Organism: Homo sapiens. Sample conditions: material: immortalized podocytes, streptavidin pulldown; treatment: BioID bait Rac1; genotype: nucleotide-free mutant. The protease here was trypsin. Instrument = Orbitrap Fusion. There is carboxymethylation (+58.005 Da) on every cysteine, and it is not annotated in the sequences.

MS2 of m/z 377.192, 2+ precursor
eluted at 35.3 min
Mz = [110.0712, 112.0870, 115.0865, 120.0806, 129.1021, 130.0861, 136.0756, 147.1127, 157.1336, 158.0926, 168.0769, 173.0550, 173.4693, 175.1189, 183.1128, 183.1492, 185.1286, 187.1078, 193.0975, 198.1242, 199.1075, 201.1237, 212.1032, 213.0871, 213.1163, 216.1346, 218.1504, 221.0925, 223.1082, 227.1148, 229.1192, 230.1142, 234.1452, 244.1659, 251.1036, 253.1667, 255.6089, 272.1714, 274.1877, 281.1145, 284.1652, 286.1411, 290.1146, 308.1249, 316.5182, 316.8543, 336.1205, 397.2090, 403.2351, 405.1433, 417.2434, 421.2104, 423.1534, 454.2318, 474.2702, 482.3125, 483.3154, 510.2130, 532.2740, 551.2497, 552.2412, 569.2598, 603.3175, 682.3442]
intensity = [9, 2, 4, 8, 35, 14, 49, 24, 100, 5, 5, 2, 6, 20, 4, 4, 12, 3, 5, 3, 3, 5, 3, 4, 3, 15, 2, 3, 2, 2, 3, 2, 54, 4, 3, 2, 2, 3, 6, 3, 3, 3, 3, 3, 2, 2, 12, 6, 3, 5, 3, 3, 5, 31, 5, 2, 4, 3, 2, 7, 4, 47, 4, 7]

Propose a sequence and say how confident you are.
ALDGYSK 0.99

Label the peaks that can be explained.
a2 = 157.1336, y2 = 234.1452, imm Y = 136.0756, y5 = 569.2598, y1-H2O = 129.1021, y4 = 454.2318, y1 = 147.1127, y2-H2O = 216.1346, y1-NH3 = 130.0861, b2 = 185.1286, int DGY = 336.1205, y5-H2O = 551.2497, y6 = 682.3442, y3 = 397.2090, int GY-CO = 193.0975, int DGYS = 423.1534, int LD-CO = 201.1237, int LD = 229.1192, int GYS = 308.1249, int GYS-H2O = 290.1146, int LDG = 286.1411, int YS = 251.1036, int GY = 221.0925, int DG = 173.0550, int YS-CO = 223.1082

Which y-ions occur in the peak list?
y1, y2, y3, y4, y5 and y6.

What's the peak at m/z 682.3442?
mz=682.3442; ion=y6; description=the last 6 residues (LDGYSK), charge 1+

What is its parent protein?
AP-2 complex subunit alpha-1 (AP2A1, O95782), residues 49 to 55 (shared; other genes: 1).

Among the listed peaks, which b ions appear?
b2.